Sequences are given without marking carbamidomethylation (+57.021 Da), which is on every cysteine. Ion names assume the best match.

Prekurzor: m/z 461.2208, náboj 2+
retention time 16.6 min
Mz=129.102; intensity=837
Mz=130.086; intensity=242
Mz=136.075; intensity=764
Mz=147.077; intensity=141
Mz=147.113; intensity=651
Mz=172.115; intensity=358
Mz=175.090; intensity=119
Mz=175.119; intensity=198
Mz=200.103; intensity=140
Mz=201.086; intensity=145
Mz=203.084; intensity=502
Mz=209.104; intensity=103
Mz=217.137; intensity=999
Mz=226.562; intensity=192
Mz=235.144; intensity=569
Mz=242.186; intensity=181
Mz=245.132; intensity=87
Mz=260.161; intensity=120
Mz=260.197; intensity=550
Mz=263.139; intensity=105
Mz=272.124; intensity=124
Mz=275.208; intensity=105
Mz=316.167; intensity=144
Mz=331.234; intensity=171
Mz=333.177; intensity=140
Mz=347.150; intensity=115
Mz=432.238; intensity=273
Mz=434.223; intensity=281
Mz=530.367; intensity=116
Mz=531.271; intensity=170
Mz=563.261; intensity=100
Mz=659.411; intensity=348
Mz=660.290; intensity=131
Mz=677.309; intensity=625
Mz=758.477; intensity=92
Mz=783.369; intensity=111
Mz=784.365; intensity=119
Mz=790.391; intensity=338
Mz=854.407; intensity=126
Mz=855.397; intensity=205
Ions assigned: 147.113 is y1+ +K; 333.177 is y3+ +GE; 434.223 is y4+ +T; 563.261 is y5+ +E; 677.309 is y6+ +N; 790.391 is y7+ +L; 245.132 is b2+ +ML; 129.102 is y1-H2O+; 130.086 is y1-NH3+; 209.104 is y4-NH3++; 217.137 is a2+
Matches: {"MLNETGEK": 0.99}
PTMs: none; Matched intensity: 41%; Bond coverage: 6 of 7; Taxon: Fervidobacterium changbaicum

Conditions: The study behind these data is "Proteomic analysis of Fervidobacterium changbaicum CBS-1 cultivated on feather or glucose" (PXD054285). organism=Fervidobacterium changbaicum. Experimental condition: strain: CBS-1; genome: CP026721. Protease used: trypsin. Recorded on Orbitrap Exploris 480.